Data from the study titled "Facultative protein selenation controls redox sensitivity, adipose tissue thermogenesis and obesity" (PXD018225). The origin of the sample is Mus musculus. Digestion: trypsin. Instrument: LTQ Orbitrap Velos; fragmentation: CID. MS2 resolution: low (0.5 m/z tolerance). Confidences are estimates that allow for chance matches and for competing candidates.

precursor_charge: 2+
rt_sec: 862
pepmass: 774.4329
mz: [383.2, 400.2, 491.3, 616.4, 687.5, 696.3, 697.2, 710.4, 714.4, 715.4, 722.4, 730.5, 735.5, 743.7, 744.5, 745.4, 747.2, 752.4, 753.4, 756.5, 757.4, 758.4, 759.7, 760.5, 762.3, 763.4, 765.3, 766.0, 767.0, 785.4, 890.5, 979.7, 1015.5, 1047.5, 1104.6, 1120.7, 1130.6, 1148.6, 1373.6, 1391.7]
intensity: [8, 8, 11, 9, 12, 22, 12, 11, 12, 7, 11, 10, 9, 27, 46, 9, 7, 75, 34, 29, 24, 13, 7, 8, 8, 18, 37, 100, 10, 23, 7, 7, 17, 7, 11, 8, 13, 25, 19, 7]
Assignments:
ion	m/z
y(3)	400.2
y(7)	714.4
y(8)	785.4
y(10)	1015.5
b(4)	763.4
b(8)	1047.5
b(9)	1148.6
b(11)	1373.6
b(11)^2	687.5
y(3)-NH3	383.2
y(7)-H2O	696.3
b(3)-H2O	616.4
b(9)-H2O	1130.6
a(4)	735.5
a(9)	1120.7
precursor-H2O^2	765.3
y(7)-H2O isotope	697.2
y(7) isotope	715.4
Candidate sequences:
1. (tmt)-FRTEAAAATPQR (0.99)
PTMs: a TMT 6/10/11-plex tag on the N-terminus
Elemental formula: C64[13C]4H111N20[15N]O20
Monoisotopic mass: 1546.8419 Da
Mass error: +6.0 ppm
Share of listed intensity explained: 36%
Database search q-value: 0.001
Organism: Mus musculus